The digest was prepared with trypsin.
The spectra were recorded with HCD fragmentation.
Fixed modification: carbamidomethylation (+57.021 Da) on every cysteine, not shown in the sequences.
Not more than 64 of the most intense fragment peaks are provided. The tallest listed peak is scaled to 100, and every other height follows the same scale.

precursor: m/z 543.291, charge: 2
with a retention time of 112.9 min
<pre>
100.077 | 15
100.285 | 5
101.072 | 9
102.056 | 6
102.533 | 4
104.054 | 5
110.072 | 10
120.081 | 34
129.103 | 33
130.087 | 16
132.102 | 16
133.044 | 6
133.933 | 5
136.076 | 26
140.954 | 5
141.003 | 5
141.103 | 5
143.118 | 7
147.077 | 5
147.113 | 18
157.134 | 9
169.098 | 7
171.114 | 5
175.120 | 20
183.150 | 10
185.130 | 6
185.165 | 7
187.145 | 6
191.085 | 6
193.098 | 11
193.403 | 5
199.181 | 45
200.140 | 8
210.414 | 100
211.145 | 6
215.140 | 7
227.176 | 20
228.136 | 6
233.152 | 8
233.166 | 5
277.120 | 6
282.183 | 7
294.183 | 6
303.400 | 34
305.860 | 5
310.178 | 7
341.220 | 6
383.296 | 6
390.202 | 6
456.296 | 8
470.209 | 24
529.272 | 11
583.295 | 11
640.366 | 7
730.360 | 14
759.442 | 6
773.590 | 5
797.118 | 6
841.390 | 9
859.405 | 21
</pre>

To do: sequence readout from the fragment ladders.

The uncharged mass of the precursor at m/z 543.291 (2+) is 1084.567 Da.

Series: y; read from: C-terminus; start: water plus a proton (19.018):
y1 147.113: +128.095 = K
y2 310.178: +163.065 = Y
y3 470.209: +160.031 = C(+57.02)
y4 583.295: +113.086 = L/I
y5 730.360: +147.065 = F
y6 859.405: +129.045 = E
Gap between the last y ion and the whole peptide (MH+): 226.17 = a gap consistent with L/I + L/I

Together the steps give {226.17}EFLCYK, with each open stretch written as its mass. L = Leu or Ile.

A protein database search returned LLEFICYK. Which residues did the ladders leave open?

- LL: calculated 226.168, observed 226.17
Peptide mass: 1084.563 Da (calculated).

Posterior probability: 0.99
Marked peaks: immonium E (102.056), immonium F (120.081), y1-H2O (129.103), y1-NH3 (130.087), immonium C(cam) (133.044), immonium Y (136.076), y1 (147.113), a2 (199.181), b2 (227.176), y2 (310.178), internal LEF (390.202), y3 (470.209), y4 (583.295), y5 (730.360), y6-H2O (841.390), y6 (859.405)